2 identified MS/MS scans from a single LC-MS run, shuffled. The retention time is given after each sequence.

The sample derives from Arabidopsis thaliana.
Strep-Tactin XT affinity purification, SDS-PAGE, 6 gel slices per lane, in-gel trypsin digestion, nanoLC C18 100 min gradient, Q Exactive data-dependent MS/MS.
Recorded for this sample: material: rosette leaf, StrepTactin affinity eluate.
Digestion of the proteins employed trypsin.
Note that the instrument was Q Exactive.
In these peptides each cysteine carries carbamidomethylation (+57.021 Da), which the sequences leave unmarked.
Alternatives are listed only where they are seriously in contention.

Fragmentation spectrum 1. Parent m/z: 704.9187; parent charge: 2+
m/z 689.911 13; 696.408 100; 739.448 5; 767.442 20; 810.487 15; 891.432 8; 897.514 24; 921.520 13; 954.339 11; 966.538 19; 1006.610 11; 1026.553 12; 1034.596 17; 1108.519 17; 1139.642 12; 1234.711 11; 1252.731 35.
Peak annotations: y8 (810.487), y9 +S (897.514), y10 +E (1026.553), y11 +I (1139.642), y12 +L (1252.731), b6 (696.408), b7 +A (767.442), b9 +PG (921.520), b10 +I (1034.596), b12 +IS (1234.711), a7 (739.448), a10 (1006.610)
Peptide call: RLIESPAPGIISR
Certainty: very strong, 99%
RT (min): 24.9

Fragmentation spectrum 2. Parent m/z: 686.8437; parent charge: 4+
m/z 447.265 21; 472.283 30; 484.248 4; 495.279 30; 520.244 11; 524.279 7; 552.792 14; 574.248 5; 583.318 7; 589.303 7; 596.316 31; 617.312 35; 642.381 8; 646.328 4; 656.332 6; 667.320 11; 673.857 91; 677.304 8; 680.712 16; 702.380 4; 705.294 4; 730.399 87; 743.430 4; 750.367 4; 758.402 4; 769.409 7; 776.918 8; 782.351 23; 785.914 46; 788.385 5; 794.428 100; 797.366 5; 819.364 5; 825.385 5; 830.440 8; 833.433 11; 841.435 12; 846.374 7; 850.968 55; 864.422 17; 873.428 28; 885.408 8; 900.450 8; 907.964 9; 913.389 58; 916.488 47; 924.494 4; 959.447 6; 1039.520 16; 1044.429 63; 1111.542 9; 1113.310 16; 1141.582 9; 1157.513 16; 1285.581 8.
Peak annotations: y4 (447.265), y9²⁺ (495.279), y10²⁺ +D (552.792), y11²⁺ +E (617.312), y12²⁺ +L (673.857), y13²⁺ +I (730.399), y14²⁺ +Q (794.428), y15²⁺ +L (850.968), y16²⁺ +M (916.488), y18²⁺ +N[Deamidated]M (1039.520), b6 (667.320), b7 +N[Deamidated] (782.351), b8 +M (913.389), b9 +M (1044.429), b10 +L (1157.513), b11 +Q (1285.581), y14-NH3²⁺ (785.914), int PDVFN[Deamidated] (574.248), int PDVFN[Deamidated]M (705.294)
Peptide call: AHPDVFN[Deamidated]MMLQILEDGRLTDSKGR
Certainty: very strong, 99%
RT (min): 39.1